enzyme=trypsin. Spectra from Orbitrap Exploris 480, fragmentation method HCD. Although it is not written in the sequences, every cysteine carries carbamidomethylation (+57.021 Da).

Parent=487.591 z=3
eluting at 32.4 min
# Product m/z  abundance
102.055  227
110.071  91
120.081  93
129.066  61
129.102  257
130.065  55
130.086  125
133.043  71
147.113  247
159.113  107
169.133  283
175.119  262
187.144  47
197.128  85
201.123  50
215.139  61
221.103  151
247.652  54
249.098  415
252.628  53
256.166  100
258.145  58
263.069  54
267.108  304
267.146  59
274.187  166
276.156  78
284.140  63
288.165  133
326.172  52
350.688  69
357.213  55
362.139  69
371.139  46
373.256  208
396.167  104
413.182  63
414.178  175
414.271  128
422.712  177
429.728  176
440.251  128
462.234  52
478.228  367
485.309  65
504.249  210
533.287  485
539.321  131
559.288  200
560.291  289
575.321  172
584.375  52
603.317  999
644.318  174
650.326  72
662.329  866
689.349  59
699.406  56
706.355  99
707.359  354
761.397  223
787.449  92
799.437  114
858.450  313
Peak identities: 175.119: y1 +R, 274.187: y2 +V, 373.256: y3 +V, 533.287: y4 +C, 267.146: y4^2, 662.329: y5 +E, 761.397: y6 +V, 858.450: y7 +P, 429.728: y7^2, 357.213: b3 +KLD, 504.249: b4 +M[+15.9949], 252.628: b4^2, 603.317: b5 +V, 350.688: b6^2 +P, 799.437: b7 +V, 644.318: y5-18, 440.251: b4-64, 539.321: b5-64, 575.321: a5, 169.133: int(VP-28), 197.128: int(VP), 263.069: int(DM[+15.9949]), 326.172: int(PVE), 362.139: int(DM[+15.9949]V), 102.055: immonium E, 133.043: immonium C(cam)
Putative peptide: KLDM[+15.9949]VPVECVVR (confident)
Monoisotopic mass: 1459.7527 Da
Explained intensity: 53%
Cleavages seen: 9 of 11
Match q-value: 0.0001
Residues whose order the peaks leave open: K1-D3
Further peaks fit a co-eluting peptide: EHFPWEK, charge 2, m/z 486.73; its peaks: 147.113: y1, 267.108: b2, 276.156: y2, 414.178: b3, 462.234: y3, 559.288: y4, 706.355: y5